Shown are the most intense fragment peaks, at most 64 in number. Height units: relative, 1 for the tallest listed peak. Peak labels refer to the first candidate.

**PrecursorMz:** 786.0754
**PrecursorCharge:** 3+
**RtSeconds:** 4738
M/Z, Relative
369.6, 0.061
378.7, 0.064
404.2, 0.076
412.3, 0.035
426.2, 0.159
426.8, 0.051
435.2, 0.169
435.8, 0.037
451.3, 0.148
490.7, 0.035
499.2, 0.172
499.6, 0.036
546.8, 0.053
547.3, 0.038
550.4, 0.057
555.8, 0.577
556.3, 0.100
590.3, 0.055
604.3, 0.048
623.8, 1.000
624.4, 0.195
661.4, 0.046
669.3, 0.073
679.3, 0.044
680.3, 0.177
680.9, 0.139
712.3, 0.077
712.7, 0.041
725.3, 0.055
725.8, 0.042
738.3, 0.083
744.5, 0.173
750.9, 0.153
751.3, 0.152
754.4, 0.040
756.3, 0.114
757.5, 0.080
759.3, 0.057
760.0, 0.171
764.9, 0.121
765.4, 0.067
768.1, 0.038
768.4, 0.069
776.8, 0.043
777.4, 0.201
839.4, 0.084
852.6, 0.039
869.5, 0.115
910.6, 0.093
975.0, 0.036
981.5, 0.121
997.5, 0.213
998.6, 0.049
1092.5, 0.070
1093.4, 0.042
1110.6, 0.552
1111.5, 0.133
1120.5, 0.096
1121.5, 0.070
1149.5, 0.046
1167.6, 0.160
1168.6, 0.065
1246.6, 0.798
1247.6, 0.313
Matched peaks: b5(2+) (435.2); b6(2+) (499.2); y9(2+) (546.8); b7(2+) (555.8); y11(2+) (623.8); b3 (669.3); y12(2+) (680.3); b4-H2O or b11(2+) (738.3); y13(2+) (744.5); y6 (754.4); b4 (756.3); b13(2+) (852.6); b5 (869.5); b15(2+) (981.5); b6 (997.5); b6 isotope (998.6); y9 (1092.5); y9 isotope (1093.4); b7 (1110.6); b7 isotope (1111.5); y10 (1149.5); y11 (1246.6); y11 isotope (1247.6)
Ranking:
1) [+304.2071]-SYNSLQLPGPLQTEEYGR: 90%
Modified residues: a TMTpro tag on the N-terminus | Formula: C98[13C]7H163N25[15N]2O34 | Calculated monoisotopic mass: 2355.2031 Da | Precursor mass error: +0.5 ppm | Bond coverage: 10 of 17 | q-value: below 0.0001 | Order not shown by the fragments: S1-N3, P10-Q12, Y16-R18

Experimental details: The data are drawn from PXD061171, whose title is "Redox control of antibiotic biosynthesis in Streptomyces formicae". The sample derives from Streptomyces formicae. Conditions of this sample: material: whole-cell biomass; medium: SFM agar; time: 5 days growth. Cleavage enzyme: trypsin. MS2 spectra: CID, acquired on Orbitrap Eclipse. Fragment masses are of low resolution, good to about 0.5 m/z.